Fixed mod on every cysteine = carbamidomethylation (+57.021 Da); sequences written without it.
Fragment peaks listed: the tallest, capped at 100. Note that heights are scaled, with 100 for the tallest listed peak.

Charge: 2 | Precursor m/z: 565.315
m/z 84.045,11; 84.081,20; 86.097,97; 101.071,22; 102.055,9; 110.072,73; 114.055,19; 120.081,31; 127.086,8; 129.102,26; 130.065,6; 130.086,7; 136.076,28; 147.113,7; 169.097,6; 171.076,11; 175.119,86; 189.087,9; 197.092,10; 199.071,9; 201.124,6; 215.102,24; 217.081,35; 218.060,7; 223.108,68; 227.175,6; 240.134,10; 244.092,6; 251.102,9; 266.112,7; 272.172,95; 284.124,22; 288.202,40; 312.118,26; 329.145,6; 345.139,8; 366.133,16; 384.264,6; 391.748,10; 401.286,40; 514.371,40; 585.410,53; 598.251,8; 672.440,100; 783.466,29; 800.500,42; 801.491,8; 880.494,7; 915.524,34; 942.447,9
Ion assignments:
  175.119 y1 +R
  288.202 y2 +L
  401.286 y3 +L
  514.371 y4 +L
  585.410 y5 +A
  672.440 y6 +S
  800.500 y7 +Q
  915.524 y8 +D
  114.055 b1 +(ac)-A
  215.102 b2 +T
  384.264 y3-NH3
  783.466 y7-NH3
  391.748 y7-H2O++
  197.092 b2-H2O
  312.118 b3-H2O
  598.251 b6-H2O
  189.087 internal-TD-CO
  199.071 internal-TD-H2O
  217.081 internal-TD
  227.175 internal-LL
  244.092 internal-DQ
  345.139 internal-TDQ
  84.045 Imm-Q-NH3
  86.097 Imm-L/I
  101.071 Imm-Q
Peptide: (ac)-ATDQSALLLR
ID confidence: near certain, 99%
Mods: acetylation on the N-terminus
Elemental formula: C48H84N14O17
Cleavages seen: 9 of 9
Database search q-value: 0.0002
Order not fixed by the main ion series: none

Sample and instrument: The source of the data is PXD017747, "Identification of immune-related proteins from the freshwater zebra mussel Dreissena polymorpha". Source species: Dreissena polymorpha. Protease used: trypsin. Data were collected on Q Exactive HF.